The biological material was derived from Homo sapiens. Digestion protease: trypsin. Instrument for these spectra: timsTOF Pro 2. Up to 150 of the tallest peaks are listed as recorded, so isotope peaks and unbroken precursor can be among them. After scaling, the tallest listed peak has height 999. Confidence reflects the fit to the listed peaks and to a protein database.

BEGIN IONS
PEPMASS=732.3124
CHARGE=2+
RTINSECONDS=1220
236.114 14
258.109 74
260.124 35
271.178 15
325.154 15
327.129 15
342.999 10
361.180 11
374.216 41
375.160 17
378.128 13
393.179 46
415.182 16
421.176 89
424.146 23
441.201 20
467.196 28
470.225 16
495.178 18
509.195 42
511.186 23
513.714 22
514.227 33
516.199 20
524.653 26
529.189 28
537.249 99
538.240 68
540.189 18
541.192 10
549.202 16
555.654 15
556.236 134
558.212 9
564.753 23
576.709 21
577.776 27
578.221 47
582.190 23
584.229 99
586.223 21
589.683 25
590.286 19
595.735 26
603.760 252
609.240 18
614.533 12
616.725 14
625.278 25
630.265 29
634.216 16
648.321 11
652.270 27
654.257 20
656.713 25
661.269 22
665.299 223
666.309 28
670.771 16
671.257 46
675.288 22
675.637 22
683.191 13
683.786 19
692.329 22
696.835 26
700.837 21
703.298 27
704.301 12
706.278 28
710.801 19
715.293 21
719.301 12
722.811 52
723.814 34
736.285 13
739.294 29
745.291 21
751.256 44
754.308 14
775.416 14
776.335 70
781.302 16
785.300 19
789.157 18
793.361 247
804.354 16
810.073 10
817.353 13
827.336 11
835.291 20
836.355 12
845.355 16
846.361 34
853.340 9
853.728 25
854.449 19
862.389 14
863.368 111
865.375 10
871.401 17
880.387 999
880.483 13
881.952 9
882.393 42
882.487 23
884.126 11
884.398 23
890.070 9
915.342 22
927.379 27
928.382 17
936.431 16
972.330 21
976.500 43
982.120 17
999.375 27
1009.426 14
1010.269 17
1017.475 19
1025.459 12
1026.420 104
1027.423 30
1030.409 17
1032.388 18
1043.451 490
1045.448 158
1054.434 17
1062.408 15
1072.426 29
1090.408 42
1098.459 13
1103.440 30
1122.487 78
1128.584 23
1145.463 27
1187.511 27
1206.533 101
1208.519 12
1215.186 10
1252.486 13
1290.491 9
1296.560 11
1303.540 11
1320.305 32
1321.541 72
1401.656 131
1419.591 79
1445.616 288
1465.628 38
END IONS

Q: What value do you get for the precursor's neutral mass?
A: 1462.610 Da = 2 × (m/z − 1.00728).

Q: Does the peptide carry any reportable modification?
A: Affirmative: dioxidation on M9.

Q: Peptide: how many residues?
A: Residue count: 12.

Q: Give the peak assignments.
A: 374.216 (y3 +AQR), 537.249 (y4 +M[Dioxidation]), 665.299 (y5 +Q), 793.361 (y6 +Q), 880.387 (y7 +S), 1043.451 (y8 +Y), 1206.533 (y9 +Y), 603.760 (y9(2+)), 1321.541 (y10 +D), 661.269 (y10(2+)), 258.109 (b3 +AAD), 421.176 (b4 +Y), 584.229 (b5 +Y), 671.257 (b6 +S), 927.379 (b8 +QQ), 1090.408 (b9 +M[Dioxidation]), 776.335 (y6-NH3), 862.389 (y7-H2O), 863.368 (y7-NH3), 1025.459 (y8-H2O), 1026.420 (y8-NH3), 513.714 (y8-NH3(2+)), 1303.540 (y10-H2O), 652.270 (y10-H2O(2+)), 781.302 (b7-H2O), 556.236 (a5), 1062.408 (a9), 529.189 (internal-DYYS), 928.382 (b8 iso1), 1027.423 (y8-NH3 iso1)

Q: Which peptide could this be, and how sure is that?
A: {"AADYYSQQM[Dioxidation]AQR": "90%"}